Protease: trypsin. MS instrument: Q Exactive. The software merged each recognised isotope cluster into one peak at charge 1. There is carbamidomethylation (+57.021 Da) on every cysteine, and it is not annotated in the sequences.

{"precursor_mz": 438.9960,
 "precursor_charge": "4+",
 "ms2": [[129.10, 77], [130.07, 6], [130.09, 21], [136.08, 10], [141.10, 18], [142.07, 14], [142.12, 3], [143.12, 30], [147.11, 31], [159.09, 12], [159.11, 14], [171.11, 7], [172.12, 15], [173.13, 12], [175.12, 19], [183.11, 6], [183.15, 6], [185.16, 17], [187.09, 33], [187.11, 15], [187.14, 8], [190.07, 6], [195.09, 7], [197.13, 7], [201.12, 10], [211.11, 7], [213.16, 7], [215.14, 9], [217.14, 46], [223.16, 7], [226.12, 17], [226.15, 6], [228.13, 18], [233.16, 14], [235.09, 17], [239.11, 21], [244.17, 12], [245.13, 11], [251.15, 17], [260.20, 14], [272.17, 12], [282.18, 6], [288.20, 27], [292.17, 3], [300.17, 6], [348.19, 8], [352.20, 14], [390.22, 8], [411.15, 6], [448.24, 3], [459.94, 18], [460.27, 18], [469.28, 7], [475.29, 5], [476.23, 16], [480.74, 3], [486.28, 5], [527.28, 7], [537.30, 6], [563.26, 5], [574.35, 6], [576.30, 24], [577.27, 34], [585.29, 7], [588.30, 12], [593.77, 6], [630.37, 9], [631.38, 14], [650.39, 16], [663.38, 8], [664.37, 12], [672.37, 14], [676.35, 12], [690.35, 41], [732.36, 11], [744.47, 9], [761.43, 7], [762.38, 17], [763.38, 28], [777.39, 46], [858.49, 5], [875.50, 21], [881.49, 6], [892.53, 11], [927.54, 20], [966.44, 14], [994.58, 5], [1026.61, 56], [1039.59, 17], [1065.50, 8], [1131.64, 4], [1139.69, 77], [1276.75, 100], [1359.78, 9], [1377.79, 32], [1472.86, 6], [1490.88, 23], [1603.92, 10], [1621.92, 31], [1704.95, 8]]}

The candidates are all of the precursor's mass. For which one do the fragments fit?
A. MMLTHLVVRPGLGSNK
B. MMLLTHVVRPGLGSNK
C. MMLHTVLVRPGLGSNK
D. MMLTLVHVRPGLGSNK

A, i.e. MMLTHLVVRPGLGSNK.

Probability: 99%
Interpreted peaks: y1-18 129.10, y1-17 130.09, y1 147.11, internal GLG 228.13, a2 235.09, y3 348.19, internal LTH 352.20, y13^3 459.94, y13^3 13C 460.27, y7 672.37, y9 927.54, y10 1026.61, y11 1139.69, y12 1276.75, y13-18 1359.78, y13 1377.79, y14-18 1472.86, y14 1490.88, y15-18 1603.92, y15 1621.92